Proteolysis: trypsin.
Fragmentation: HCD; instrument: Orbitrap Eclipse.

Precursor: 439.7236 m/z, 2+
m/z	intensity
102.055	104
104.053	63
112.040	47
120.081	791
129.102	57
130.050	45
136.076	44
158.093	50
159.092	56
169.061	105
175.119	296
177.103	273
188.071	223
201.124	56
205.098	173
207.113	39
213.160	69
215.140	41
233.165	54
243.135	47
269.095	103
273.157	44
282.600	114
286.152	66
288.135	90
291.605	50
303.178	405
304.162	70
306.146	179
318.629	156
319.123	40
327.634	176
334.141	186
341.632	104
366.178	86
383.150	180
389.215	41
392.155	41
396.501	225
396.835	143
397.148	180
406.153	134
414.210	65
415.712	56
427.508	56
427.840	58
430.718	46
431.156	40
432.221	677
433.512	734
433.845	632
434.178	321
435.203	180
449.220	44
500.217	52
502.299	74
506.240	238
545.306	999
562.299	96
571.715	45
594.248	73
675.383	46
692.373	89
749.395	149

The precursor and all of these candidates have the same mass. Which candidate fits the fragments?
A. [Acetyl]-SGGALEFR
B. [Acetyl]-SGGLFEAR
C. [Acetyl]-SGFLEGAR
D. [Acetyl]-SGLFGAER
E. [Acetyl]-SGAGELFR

Which one? C, [Acetyl]-SGFLEGAR. The b and y ions that match come to 4 for A, 4 for B, 9 for C, 6 for D and 4 for E.

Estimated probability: 99%
Peaks accounted for: [(102.055, "a(1)"), (120.081, "imm F"), (130.050, "b(1)"), (158.093, "y(1)-NH3"), (169.061, "b(2)-H2O"), (175.119, "y(1)"), (177.103, "internal-GF-CO"), (205.098, "internal-GF"), (215.140, "internal-LE-CO"), (243.135, "internal-LE"), (273.157, "y(5)^2"), (286.152, "y(3)-NH3"), (303.178, "y(3)"), (306.146, "a(3)"), (334.141, "b(3)"), (414.210, "y(4)-H2O"), (430.718, "prec-H2O^2"), (432.221, "y(4)"), (545.306, "y(5)"), (692.373, "y(6)"), (749.395, "y(7)")]